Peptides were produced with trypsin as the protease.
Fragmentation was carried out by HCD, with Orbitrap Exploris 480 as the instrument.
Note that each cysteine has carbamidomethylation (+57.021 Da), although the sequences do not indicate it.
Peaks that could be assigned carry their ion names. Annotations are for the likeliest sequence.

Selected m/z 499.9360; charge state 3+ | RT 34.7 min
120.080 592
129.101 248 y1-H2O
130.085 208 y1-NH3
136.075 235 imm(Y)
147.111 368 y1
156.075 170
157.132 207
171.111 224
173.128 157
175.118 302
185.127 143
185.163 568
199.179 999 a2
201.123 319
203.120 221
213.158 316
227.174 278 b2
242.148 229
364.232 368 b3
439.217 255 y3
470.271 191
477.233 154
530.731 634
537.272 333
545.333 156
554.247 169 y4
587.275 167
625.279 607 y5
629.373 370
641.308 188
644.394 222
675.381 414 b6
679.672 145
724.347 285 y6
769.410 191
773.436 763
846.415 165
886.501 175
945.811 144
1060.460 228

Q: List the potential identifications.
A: LLHPVDVVADYEK (confidence 99%)

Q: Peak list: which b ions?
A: b2, b3 and b6.

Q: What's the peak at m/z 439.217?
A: The annotation at m/z 439.217 is y3, which stands for the last 3 residues (YEK), charge 1+.

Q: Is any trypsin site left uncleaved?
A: No, none.

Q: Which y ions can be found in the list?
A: y1, y3, y4, y5 and y6.